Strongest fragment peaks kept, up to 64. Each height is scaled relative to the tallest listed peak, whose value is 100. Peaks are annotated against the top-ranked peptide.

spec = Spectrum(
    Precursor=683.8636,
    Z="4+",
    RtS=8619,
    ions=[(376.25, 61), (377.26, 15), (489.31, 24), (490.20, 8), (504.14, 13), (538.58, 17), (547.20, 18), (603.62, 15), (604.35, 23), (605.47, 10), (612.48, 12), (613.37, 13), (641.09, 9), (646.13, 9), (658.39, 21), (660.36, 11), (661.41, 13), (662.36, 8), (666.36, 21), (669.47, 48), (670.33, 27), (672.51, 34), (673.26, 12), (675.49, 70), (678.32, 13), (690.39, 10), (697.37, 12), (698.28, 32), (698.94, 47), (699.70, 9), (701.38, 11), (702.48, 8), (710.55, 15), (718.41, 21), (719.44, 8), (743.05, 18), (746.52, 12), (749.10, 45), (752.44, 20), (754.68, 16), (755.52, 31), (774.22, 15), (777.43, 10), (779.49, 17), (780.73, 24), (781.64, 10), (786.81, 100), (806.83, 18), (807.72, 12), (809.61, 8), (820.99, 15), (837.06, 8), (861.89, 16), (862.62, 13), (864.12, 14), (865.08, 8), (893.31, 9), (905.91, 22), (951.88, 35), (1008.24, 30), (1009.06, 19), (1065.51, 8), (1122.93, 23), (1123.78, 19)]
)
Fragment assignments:
* 376.25 = y1
* 377.26 = y1 isotope
* 489.31 = y2
* 490.20 = y2 isotope
* 604.35 = y3
* 605.47 = y3 isotope
* 669.47 = b10^2
* 698.28 = y11^2
* 701.38 = y4-NH3
* 718.41 = y4
* 719.44 = y4 isotope
* 779.49 = b5
* 837.06 = b13^2
* 864.12 = y14^2
* 951.88 = b16^2
* 1008.24 = b17^2
Rank 1: [TMT6plex]-GYLTDLNSMIPTHGGDINDIK[TMT6plex] (very strong, 99%)
Mods: a TMT 6/10/11-plex tag on the N-terminus and a TMT 6/10/11-plex tag on K21
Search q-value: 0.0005
Neutral mass: 2731.425 Da
Order taken from the database: G1-D5, L6-N7, S8-I10, P11-H13, G14-D16

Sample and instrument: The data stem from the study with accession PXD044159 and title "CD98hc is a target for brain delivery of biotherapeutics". Derived from Homo sapiens. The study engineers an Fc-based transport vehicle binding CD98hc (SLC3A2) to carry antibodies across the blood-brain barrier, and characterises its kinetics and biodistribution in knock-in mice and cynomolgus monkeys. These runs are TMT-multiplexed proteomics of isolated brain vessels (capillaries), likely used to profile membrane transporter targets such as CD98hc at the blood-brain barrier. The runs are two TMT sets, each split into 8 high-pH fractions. enzyme=trypsin. Instrument: Orbitrap Fusion; fragmentation: CID. Low-resolution MS/MS; allow 0.5 m/z on fragment masses.